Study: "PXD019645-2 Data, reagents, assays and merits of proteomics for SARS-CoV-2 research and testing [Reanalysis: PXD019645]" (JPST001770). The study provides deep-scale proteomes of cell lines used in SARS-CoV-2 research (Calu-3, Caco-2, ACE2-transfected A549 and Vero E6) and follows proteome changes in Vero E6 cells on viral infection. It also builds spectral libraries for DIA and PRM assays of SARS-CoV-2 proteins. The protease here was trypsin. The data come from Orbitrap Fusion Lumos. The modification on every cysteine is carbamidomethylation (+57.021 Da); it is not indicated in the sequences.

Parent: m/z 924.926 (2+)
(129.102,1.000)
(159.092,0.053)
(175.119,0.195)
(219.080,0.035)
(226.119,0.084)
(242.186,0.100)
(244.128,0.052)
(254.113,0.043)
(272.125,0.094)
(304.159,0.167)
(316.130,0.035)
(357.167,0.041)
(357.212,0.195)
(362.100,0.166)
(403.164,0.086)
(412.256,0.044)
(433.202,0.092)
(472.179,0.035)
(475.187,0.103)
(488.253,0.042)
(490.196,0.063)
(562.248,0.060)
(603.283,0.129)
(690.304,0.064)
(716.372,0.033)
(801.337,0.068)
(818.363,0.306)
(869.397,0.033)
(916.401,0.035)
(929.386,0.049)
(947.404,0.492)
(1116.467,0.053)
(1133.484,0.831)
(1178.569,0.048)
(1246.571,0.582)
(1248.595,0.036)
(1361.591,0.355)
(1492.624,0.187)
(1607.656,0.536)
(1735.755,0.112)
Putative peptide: IKDMDLWEQQEEER
Match confidence: 0.99
Other candidates: -
Elemental formula: C78H121N21O29S
Monoisotopic mass: 1847.8360 Da
Matched intensity: 77%
Cleavages seen: 13 of 13
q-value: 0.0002
Observed mass: 1847.837 Da
Annotation: imm. W (159.092) | y(1) (175.119) | b(2) (242.186) | int. KD (244.128) | y(2) (304.159) | int. WE (316.130) | b(3) (357.212) | int. DMD (362.100) | y(3) (433.202) | int. DMDL (475.187) | b(4) (488.253) | int. KDMD (490.196) | y(4) (562.248) | b(5) (603.283) | y(5) (690.304) | b(6) (716.372) | y(6)-NH3 (801.337) | y(6) (818.363) | precursor-NH3++ (916.401) | y(7)-H2O (929.386) | y(7) (947.404) | y(8)-NH3 (1116.467) | y(8) (1133.484) | y(9) (1246.571) | y(10) (1361.591) | y(11) (1492.624) | y(12) (1607.656) | y(13) (1735.755)